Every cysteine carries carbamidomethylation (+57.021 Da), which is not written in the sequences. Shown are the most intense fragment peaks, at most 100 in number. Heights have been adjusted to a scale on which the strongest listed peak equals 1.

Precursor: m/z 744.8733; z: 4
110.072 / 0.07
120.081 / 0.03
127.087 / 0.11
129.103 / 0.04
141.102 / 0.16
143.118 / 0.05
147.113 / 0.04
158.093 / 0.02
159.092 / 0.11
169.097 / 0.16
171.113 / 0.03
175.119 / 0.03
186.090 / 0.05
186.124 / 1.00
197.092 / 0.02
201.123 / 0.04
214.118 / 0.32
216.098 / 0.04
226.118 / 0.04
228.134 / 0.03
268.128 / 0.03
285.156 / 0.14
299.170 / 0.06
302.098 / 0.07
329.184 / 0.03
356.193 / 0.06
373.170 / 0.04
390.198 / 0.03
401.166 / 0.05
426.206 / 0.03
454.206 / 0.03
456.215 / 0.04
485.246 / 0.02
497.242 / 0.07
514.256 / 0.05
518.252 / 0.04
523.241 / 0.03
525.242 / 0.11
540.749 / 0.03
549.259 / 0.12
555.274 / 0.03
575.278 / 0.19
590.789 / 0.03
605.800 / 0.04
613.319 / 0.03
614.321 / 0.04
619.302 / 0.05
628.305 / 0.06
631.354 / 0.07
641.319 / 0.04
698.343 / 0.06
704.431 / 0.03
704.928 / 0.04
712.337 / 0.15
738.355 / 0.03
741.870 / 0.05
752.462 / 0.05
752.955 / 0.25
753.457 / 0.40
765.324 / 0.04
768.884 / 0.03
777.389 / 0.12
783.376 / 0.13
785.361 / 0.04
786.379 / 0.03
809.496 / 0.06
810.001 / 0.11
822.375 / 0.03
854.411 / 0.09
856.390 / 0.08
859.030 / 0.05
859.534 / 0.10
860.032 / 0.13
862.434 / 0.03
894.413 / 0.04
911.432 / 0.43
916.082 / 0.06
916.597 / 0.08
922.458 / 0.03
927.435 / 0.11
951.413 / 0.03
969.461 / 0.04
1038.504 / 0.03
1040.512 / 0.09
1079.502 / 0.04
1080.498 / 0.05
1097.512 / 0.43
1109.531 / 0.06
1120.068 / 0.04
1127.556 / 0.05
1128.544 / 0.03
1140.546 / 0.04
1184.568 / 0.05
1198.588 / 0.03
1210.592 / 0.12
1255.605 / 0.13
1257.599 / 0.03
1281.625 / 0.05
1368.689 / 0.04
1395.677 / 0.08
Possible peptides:
* NVASTGAHPYAALSAGINALWGAAHGGANEK: 99%
Modifications: none | Chemical formula: C130H198N40O41 | Error: +0.1 ppm | Explained intensity: 54% | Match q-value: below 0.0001 | Neutral mass: 2975.464 Da
Labelled peaks:
| m/z | ion |
|---|---|
| 110.072 | imm. H |
| 129.103 | y1-H2O |
| 143.118 | int(VA-CO) |
| 147.113 | y1 |
| 159.092 | imm. W |
| 171.113 | int(VA) |
| 186.124 | a2 |
| 197.092 | b2-NH3 |
| 201.123 | int(LS) |
| 214.118 | b2 |
| 216.098 | int(SAG) |
| 228.134 | int(IN) |
| 268.128 | b3-NH3 |
| 285.156 | b3 |
| 299.170 | int(INA) |
| 329.184 | int(LSAG) |
| 356.193 | int(AGIN) |
| 373.170 | y3-NH3 |
| 390.198 | y3 |
| 456.215 | y10²⁺ |
| 518.252 | y5 |
| 540.749 | y11-NH3²⁺ |
| 549.259 | y11²⁺ |
| 575.278 | y6 |
| 605.800 | y12²⁺ |
| 641.319 | y13²⁺ |
| 698.343 | y14²⁺ |
| 712.337 | y7 |
| 738.355 | b8 |
| 783.376 | y8 |
| 854.411 | y9 |
| 862.434 | y18²⁺ |
| 894.413 | y10-NH3 |
| 911.432 | y10 |
| 1079.502 | y11-H2O |
| 1080.498 | y11-H2O isotope |
| 1097.512 | y11 |
| 1120.068 | y23²⁺ |
| 1140.546 | b12 |
| 1210.592 | y12 |
| 1281.625 | y13 |
| 1395.677 | y14 |

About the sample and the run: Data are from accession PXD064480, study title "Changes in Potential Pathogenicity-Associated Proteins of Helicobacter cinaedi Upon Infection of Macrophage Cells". The analysed material came from Helicobacter cinaedi CCUG 18818 = ATCC BAA-847. Proteins were digested with trypsin. Recorded on Q Exactive HF.